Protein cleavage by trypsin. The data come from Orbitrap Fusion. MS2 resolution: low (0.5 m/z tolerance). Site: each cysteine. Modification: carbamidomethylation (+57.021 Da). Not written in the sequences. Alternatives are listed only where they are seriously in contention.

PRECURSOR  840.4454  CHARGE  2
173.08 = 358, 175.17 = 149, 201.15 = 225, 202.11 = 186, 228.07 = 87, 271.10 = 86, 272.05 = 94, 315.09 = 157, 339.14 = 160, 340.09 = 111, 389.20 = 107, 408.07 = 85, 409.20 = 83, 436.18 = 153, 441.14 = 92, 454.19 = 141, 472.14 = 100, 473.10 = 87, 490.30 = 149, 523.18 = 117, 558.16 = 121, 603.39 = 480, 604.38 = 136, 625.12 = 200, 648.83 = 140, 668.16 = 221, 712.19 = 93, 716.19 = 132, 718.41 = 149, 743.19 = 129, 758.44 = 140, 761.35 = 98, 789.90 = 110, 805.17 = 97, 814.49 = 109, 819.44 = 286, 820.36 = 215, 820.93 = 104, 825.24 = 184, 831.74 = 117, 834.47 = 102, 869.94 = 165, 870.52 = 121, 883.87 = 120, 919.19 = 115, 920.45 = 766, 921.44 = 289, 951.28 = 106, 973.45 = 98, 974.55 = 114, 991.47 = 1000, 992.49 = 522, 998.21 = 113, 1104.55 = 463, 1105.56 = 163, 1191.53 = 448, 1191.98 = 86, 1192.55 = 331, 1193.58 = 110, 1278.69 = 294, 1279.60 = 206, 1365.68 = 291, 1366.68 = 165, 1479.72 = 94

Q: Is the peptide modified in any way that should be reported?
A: No, nothing to report.

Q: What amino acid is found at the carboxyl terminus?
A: R (arginine).

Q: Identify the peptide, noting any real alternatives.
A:
1) SLNSSSLATTDITTIR: 99%

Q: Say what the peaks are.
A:
- 173.08: a2
- 175.17: y1
- 201.15: b2
- 271.10: y2-NH3
- 315.09: b3
- 389.20: y3
- 472.14: b5-NH3
- 490.30: y4
- 558.16: b6-H2O
- 603.39: y5
- 604.38: y5 isotope
- 718.41: y6
- 819.44: y7
- 920.45: y8
- 921.44: y8 isotope
- 973.45: y9-H2O
- 991.47: y9
- 992.49: y9 isotope
- 1104.55: y10
- 1105.56: y10 isotope
- 1191.53: y11
- 1278.69: y12
- 1279.60: y12 isotope
- 1365.68: y13
- 1366.68: y13 isotope
- 1479.72: y14

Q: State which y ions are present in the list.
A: y1, y3, y4, y5, y6, y7, y8, y9, y10, y11, y12, y13 and y14.

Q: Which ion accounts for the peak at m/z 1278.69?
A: The ion y12 accounts for m/z 1278.69: the last 12 residues (SSLATTDITTIR), charge 1+.